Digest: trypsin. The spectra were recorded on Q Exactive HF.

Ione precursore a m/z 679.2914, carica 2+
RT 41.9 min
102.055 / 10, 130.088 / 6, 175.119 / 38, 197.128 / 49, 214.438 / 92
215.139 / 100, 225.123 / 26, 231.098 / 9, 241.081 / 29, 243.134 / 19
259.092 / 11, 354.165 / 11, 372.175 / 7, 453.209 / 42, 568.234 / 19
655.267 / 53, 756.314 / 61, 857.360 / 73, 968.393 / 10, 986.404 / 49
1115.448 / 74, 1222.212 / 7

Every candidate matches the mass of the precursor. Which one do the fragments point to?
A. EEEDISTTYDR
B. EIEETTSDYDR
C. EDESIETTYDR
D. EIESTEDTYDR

Answer B: EIEETTSDYDR. The counts of b and y ions that match are 3 for A, 10 for B, 2 for C and 6 for D.

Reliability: 99%
Assigned peaks: y1 175.119 | y3 453.209 | y4 568.234 | y5 655.267 | y6 756.314 | y7 857.360 | y8 986.404 | y9 1115.448 | b2 243.134 | b3 372.175 | y8-H2O 968.393 | b2-H2O 225.123 | b3-H2O 354.165 | a1 102.055 | a2 215.139 | ET internal 231.098 | EE-H2O internal 241.081 | EE internal 259.092